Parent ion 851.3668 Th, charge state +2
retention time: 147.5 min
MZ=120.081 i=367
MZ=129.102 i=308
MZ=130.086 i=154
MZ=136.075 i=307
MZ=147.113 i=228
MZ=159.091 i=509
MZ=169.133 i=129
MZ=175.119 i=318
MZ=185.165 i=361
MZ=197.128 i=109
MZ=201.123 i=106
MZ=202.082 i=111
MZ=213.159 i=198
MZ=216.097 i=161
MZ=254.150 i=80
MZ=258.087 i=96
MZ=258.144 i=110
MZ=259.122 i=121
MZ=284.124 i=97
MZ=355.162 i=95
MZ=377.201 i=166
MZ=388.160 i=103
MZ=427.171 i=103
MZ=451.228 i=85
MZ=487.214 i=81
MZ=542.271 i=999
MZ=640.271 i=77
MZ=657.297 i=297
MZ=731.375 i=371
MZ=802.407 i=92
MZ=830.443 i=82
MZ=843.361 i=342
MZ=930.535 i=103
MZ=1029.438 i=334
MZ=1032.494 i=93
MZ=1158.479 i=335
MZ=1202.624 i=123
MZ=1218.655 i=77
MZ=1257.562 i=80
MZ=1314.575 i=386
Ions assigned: {"120.081": "imm. F", "136.075": "imm. Y", "159.091": "imm. W", "175.119": "y1", "202.082": "b2", "388.160": "b3", "427.171": "b4-H2O", "542.271": "y4", "640.271": "y5-NH3", "657.297": "y5", "843.361": "y7", "1029.438": "y8", "1158.479": "y9", "1257.562": "y10", "1314.575": "y11"}
Putative peptide: NSWGVEWGEN[Deamidated]GYFR
Reliability: secure, 99%
Runners-up: -
Modifications: deamidation on N10; Explained intensity: 56%; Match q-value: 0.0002; Residues whose order the peaks leave open: N1-S2, G8-E9, G11-F13

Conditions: Sample species: Schistosoma mansoni. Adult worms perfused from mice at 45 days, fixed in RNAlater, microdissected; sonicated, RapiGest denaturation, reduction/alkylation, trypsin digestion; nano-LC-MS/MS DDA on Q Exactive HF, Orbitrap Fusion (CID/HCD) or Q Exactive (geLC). Experimental condition: material: male posterior third (back end); time: adult, 45 days after mouse infection; sex: male. The digesting enzyme was trypsin.